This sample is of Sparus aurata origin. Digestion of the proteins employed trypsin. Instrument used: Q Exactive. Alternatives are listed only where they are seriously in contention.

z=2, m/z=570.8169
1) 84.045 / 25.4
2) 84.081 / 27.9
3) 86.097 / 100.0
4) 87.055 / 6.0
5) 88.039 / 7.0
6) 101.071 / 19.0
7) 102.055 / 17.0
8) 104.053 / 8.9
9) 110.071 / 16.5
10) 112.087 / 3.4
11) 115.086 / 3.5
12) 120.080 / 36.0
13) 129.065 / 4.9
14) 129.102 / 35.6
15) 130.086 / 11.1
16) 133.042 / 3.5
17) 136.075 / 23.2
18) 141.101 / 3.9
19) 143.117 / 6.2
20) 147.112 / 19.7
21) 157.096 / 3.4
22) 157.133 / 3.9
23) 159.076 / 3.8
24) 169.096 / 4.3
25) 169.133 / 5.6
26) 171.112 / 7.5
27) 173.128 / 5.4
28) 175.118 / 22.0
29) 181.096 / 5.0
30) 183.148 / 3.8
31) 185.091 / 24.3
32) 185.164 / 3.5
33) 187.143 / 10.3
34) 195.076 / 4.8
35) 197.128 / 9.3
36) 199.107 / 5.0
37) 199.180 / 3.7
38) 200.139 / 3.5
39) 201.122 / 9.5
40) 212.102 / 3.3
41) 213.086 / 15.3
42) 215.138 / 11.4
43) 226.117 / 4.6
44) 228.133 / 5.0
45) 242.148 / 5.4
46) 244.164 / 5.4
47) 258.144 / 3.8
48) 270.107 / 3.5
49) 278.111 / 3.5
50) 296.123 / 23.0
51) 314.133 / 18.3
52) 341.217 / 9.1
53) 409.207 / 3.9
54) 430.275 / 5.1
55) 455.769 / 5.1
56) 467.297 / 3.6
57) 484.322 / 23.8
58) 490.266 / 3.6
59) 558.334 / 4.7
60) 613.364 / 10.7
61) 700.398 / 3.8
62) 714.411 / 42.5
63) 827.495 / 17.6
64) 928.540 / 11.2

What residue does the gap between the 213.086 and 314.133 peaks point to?
A gap of 101.047 fits threonine (T), residue mass 101.048.

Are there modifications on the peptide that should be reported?
No modifications to list.

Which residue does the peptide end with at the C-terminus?
Arginine (R).

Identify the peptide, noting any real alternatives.
DPTLTEPVIR (prob. 0.99)

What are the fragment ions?
84.05 -> Imm-E-H2O | 86.10 -> Imm-L/I | 88.04 -> a1 | 102.06 -> Imm-E | 112.09 -> Imm-R-NH3 | 169.13 -> int. PV-CO | 171.11 -> int. PT-CO | 175.12 -> y1 | 181.10 -> int. PT-H2O | 185.09 -> a2 | 187.14 -> int. TL-CO | 195.08 -> b2-H2O | 197.13 -> int. PV | 199.11 -> int. PT | 213.09 -> b2 | 215.14 -> int. TL | 296.12 -> b3-H2O | 314.13 -> b3 | 409.21 -> b4-H2O | 455.77 -> y8-H2O^2 | 467.30 -> y4-NH3 | 484.32 -> y4 | 613.36 -> y5 | 714.41 -> y6 | 827.50 -> y7 | 928.54 -> y8

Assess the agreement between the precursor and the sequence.
With a calculated m/z of 570.8166, the error comes to +0.5 ppm.

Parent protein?
Serine/threonine protein phosphatase 2A regulatory subunit (PPP2R5A, A0A671VE42), residues 292 to 301 (not unique: other genes encoding it, 1).

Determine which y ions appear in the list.
y1, y4, y5, y6, y7 and y8.